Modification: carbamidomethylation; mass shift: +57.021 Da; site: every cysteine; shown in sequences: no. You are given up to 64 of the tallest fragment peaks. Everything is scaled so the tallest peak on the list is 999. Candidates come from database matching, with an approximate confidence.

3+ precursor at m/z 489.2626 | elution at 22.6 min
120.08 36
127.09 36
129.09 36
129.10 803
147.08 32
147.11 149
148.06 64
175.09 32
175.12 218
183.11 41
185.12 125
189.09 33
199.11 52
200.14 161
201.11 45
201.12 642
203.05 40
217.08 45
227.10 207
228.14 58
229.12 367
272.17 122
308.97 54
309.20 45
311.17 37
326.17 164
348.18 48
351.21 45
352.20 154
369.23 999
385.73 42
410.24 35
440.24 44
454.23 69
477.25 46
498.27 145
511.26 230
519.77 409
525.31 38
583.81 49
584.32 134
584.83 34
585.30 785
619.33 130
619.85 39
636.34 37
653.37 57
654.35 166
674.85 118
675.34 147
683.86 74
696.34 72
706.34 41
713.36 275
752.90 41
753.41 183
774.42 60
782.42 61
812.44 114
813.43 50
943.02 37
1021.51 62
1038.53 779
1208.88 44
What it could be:
  VEAKPEVQSQ[+0.9840]PPR (99%)
Elemental formula: C63H104N18O22
Matched intensity: 77%
Cleavages seen: 12 of 12
Organism: Homo sapiens
Observed mass: 1464.766 Da
Residues whose order the peaks leave open: none
Assigned peaks: 175.12: y1 | 185.12: y3(2+) | 189.09: internal SQ[+0.9840]-CO | 199.11: internal PE-CO | 200.14: internal AK | 201.12: a2 | 217.08: internal SQ[+0.9840] | 227.10: internal PE | 228.14: internal VQ | 229.12: b2 | 272.17: y2 | 326.17: internal PEV | 348.18: y6-H2O(2+) | 351.21: y3-H2O | 352.20: y3-NH3 | 369.23: y3 | 410.24: b4-H2O | 454.23: internal PEVQ | 498.27: y4 | 511.26: y9-NH3(2+) | 519.77: y9(2+) | 525.31: b5 | 583.81: y10(2+) | 585.30: y5 | 619.33: y11(2+) | 636.34: b6-H2O | 654.35: b6 | 674.85: y12-H2O(2+) | 675.34: y12-NH3(2+) | 683.86: y12(2+) | 696.34: y6-NH3 | 713.36: y6 | 753.41: b7 | 812.44: y7 | 1021.51: y9-NH3 | 1038.53: y9

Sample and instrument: Source species: Homo sapiens. Proteolysis: trypsin. The peptide ions were fragmented by HCD.